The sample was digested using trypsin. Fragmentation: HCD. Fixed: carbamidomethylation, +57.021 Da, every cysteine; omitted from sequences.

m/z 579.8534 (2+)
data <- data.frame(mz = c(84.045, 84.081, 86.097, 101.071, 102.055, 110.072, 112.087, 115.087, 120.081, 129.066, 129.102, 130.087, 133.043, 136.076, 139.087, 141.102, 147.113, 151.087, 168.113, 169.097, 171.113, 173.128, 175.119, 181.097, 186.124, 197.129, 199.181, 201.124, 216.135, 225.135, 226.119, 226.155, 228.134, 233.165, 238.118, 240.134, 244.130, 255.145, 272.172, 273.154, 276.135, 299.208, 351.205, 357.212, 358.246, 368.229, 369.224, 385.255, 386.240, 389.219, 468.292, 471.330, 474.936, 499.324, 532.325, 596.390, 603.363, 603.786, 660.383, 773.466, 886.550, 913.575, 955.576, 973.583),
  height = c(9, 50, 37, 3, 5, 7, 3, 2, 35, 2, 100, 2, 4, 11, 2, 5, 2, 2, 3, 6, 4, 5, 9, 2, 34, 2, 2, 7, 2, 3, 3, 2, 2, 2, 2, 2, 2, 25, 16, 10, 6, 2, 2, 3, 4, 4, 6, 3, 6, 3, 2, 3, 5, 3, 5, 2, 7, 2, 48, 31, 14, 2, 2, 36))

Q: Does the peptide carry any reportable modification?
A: None.

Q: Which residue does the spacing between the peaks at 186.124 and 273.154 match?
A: Observed 87.030, residue mass 87.032, matched to serine (S).

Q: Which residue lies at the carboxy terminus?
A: Residue: arginine (R).

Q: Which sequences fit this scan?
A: GKSLLGAFIPR
Match probability: 99%
Other possibilities: none

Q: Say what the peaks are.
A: 175.12 (y1+), 272.17 (y2+), 385.26 (y3+), 532.33 (y4+), 603.36 (y5+), 660.38 (y6+), 773.47 (y7+), 886.55 (y8+), 973.58 (y9+), 186.12 (b2+), 273.15 (b3+), 386.24 (b4+), 499.32 (b5+), 955.58 (y9-H2O+), 168.11 (b2-H2O+), 169.10 (b2-NH3+), 255.15 (b3-H2O+), 368.23 (b4-H2O+), 358.25 (a4+), 471.33 (a5+), 101.07 (int. GA-CO), 129.07 (int. GA), 171.11 (int. LG), 173.13 (int. SL-CO), 201.12 (int. SL), 216.14 (int. KS), 276.14 (int. GAF), 389.22 (int. LGAF), 84.08 (imm(K-NH3)), 86.10 (imm(L/I)), 112.09 (imm(R-NH3)), 120.08 (imm(F))